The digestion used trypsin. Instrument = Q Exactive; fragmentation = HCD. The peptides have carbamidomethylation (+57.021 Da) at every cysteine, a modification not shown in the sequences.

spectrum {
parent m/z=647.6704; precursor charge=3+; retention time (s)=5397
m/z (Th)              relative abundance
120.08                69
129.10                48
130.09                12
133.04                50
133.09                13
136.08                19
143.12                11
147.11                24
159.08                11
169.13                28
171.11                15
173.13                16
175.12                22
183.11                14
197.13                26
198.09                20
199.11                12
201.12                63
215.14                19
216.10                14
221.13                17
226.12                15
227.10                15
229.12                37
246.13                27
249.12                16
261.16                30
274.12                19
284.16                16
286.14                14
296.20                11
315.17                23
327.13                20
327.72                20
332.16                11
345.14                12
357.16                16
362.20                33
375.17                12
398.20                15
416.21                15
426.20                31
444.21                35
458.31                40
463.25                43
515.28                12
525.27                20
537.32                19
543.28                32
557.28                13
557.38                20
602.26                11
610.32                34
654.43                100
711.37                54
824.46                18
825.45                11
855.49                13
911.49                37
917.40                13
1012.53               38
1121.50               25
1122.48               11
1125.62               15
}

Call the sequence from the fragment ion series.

Precursor m/z = 647.6704, charge = 3+, neutral mass = 1939.989 Da.

From a start of water plus a proton (19.018), the y ions read from the C-terminal end:
y1 147.11: +128.09 = K
y2 261.16: +114.05 = N
y3 362.20: +101.04 = T
y4 463.25: +101.05 = T
y5 610.32: +147.07 = F
y6 711.37: +101.05 = T
y7 824.46: +113.09 = L/I
y8 911.49: +87.03 = S
y9 1012.53: +101.04 = T
y10 1125.62: +113.09 = L/I
Remaining mass between the last y ion and MH+: 815.38 = a gap of unknown composition

b fragments, read from the N-terminus, starting with one proton (1.007):
b2 229.12: +228.11 = a mass that would fit D + L/I, or E + V, or M + P
b3 286.14: +57.02 = G
b5 444.21: +158.07 = a mass that would fit A + S, or G + T
b6 543.28: +99.07 = V

Between the cleavages of b 543.28 and y 1125.62, by the precursor mass: 273.10 = a mass that would fit C(+57.02) + L/I, or S + W

That gives <gap 228.11>G<gap 158.07>V<gap 273.10>LTSLTFTTNK; these steps do not settle the rest. I and L are not distinguished.

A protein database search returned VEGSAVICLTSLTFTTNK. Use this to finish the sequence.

228.11 Da is VE, whose residues add up to 228.111.
158.07 Da is SA, whose residues add up to 158.069.
273.10 Da is IC(+57.02), whose residues add up to 273.115.
The peptide's calculated mass is 1939.992 Da.

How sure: 99%
Explained peaks:
120.08 immonium F
129.10 y_1-H2O
130.09 y_1-NH3
133.04 immonium C(cam)
143.12 int(AV-CO)
147.11 y_1
159.08 int(SA)
171.11 int(AV)
197.13 int(LT-H2O)
198.09 int(TN-H2O)
201.12 a_2
215.14 int(LT)
216.10 int(TN)
221.13 int(TF-CO)
229.12 b_2
246.13 int(IC-CO)
249.12 int(TF)
261.16 y_2
274.12 int(IC)
286.14 b_3
315.17 int(GSAV)
345.14 int(EGSA)
357.16 int(CLT-H2O)
362.20 y_3
375.17 int(CLT)
416.21 a_5
426.20 b_5-H2O
444.21 b_5
463.25 y_4
525.27 b_6-H2O
543.28 b_6
610.32 y_5
711.37 y_6
824.46 y_7
911.49 y_8
1012.53 y_9
1125.62 y_10